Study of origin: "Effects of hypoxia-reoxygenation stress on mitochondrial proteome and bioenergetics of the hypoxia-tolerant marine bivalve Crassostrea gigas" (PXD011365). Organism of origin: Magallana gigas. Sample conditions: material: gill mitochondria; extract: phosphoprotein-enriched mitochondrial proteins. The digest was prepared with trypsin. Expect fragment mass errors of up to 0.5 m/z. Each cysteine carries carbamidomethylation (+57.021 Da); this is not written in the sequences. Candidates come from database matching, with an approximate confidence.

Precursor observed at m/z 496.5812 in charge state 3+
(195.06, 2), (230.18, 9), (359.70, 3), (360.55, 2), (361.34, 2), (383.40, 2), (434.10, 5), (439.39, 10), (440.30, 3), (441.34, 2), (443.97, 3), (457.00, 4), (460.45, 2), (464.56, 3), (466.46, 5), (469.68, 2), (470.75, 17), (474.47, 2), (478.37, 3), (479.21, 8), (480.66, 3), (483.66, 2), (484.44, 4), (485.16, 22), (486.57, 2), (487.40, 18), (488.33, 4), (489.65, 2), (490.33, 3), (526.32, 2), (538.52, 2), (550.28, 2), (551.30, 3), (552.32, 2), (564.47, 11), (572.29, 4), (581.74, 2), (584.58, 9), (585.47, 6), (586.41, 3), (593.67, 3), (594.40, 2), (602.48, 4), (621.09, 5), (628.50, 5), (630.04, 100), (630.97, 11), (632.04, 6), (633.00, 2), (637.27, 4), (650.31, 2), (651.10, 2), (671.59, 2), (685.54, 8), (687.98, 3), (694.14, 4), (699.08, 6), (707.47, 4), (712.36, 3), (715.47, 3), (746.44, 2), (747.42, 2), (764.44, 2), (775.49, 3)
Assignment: TQMLQSSWELHK, probability 0.99
Modifications: none
Elemental formula: C65H102N18O20S
Intensity explained: 32%
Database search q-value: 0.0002
Precursor neutral mass: 1486.722 Da
Order not fixed by the main ion series: T1-Q2, L4-S7, E9-K12
Annotated peaks:
- y4, 526.32
- y5, 712.36
- y9^2, 564.47
- y10^2, 630.04
- b2, 230.18